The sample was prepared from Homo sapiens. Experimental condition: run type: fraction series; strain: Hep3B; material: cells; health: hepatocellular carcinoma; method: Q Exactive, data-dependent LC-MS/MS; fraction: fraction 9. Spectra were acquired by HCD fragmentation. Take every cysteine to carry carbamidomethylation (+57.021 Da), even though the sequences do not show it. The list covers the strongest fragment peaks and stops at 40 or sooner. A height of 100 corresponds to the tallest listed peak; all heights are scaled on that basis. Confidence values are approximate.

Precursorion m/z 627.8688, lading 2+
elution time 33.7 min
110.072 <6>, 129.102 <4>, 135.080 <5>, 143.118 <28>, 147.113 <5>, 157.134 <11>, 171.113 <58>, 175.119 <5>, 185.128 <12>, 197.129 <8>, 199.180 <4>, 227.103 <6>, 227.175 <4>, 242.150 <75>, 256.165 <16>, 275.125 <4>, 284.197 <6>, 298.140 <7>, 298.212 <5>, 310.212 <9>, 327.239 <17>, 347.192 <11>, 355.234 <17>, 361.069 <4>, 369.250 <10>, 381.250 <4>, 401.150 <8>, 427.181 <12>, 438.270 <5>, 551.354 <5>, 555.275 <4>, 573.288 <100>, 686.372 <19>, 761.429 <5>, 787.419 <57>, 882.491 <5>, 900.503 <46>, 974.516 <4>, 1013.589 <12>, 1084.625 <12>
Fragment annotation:
  147.113 y1 +K
  347.192 y3 +AE
  573.288 y5 +PE
  686.372 y6 +I
  787.419 y7 +T
  900.503 y8 +L
  1013.589 y9 +L
  1084.625 y10 +A
  171.113 b2 +VA
  242.150 b3 +A
  355.234 b4 +L
  129.102 y1-H2O
  555.275 y5-H2O
  882.491 y8-H2O
  551.354 b6-H2O
  143.118 a2
  327.239 a4
  157.134 int AL-CO
  185.128 int AL
  199.180 int LL-CO
  227.103 int PE
  227.175 int LL
  256.165 int AAL
  298.140 int PEA
  298.212 int ALL
  369.250 int AALL
  427.181 int PEAE
Possible identities:
  VAALLTIPEAEK, confident, 99%
Modified residues: none; Formula: C57H99N13O18; Calculated monoisotopic mass: 1253.7231 Da; Bond coverage: 8 of 11; Species: Homo sapiens; Neutral mass: 1253.723 Da; Order not shown by the fragments: V1-A2, P8-E9, A10-E11